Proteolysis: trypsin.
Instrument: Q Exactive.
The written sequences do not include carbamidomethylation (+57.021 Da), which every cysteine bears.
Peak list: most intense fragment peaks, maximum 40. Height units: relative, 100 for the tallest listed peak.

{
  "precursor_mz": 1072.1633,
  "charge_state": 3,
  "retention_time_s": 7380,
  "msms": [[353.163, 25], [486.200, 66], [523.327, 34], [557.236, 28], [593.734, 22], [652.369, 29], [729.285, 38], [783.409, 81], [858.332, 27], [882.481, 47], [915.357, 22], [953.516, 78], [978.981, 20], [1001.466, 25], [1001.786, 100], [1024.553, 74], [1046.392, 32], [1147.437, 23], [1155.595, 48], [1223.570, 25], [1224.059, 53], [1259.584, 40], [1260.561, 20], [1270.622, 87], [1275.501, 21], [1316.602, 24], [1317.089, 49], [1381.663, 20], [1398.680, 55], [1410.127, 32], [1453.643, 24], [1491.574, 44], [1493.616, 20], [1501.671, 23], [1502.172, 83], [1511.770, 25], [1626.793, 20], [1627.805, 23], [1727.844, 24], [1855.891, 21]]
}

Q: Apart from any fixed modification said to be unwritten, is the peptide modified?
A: No modifications to list.

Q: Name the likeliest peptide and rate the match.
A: LVPSWDAGDEGMTGATDLQDMAAVMEFTKK (99%)

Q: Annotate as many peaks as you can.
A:
int. PSWD: 486.200
y4: 523.327
int. PSWDA: 557.236
y5: 652.369
y6: 783.409
y7: 882.481
y8: 953.516
y18²⁺: 978.981
y9: 1024.553
y10: 1155.595
y11: 1270.622
y12-NH3: 1381.663
y12: 1398.680
y28²⁺: 1501.671
y13: 1511.770
y14: 1626.793
y14 iso1: 1627.805
y15: 1727.844
y17: 1855.891

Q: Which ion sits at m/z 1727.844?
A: m/z 1727.844 corresponds to y15, i.e. the last 15 residues (TDLQDMAAVMEFTKK), charge 1+.

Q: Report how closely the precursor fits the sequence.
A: theoretical_mz=1072.1629; error=+0.4 ppm.